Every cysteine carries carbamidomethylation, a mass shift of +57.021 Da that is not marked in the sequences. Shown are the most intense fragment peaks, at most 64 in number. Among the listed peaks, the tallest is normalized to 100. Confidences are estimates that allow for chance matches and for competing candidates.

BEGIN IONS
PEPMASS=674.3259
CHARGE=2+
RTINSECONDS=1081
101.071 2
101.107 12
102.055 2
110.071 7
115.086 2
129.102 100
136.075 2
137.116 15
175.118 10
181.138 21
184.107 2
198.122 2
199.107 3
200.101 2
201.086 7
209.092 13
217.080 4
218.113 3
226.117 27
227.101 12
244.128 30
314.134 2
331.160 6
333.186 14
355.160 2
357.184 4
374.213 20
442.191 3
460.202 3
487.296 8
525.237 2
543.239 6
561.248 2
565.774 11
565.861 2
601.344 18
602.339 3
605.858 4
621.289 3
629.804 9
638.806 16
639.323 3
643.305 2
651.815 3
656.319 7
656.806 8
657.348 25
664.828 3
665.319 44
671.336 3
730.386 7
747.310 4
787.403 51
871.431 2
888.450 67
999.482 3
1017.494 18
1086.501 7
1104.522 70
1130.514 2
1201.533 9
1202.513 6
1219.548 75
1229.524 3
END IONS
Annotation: 101.07 Imm-Q | 101.11 a1 | 102.06 Imm-E | 200.10 y2-H2O | 201.09 y2-NH3 | 217.08 internal SE | 218.11 y2 | 226.12 b2-H2O | 227.10 b2-NH3 | 244.13 b2 | 314.13 b3-NH3 | 331.16 b3 | 357.18 y3-NH3 | 374.21 y3 | 442.19 b4-H2O | 460.20 b4 | 487.30 y4 | 543.24 b5-H2O | 561.25 b5 | 565.77 b10 2+ | 601.34 y5 | 621.29 b11-NH3 2+ | 629.80 b11 2+ | 665.32 parent-H2O 2+ | 730.39 y6 | 747.31 b7 | 787.40 y7 | 871.43 y8-NH3 | 888.45 y8 | 999.48 y9-H2O | 1017.49 y9 | 1104.52 y10 | 1201.53 y11-H2O | 1202.51 y11-NH3 | 1219.55 y11
Putative IDs: {"KDSETGENIRQA": "99%"}
Molecular formula: C53H90N18O23
Calculated monoisotopic mass: 1346.6426 Da
Precursor error: -4.0 ppm
Intensity explained: 66%
Protein: Stress-70 protein, mitochondrial (HSPA9, P38646)
Organism: Homo sapiens
Order not shown by the fragments: none

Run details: Species sampled: Homo sapiens. Sample conditions: material: cell lysate; method: SILAC, Q Exactive; silac pair: MCF-10A vs MCF-7. The data were collected using HCD fragmentation.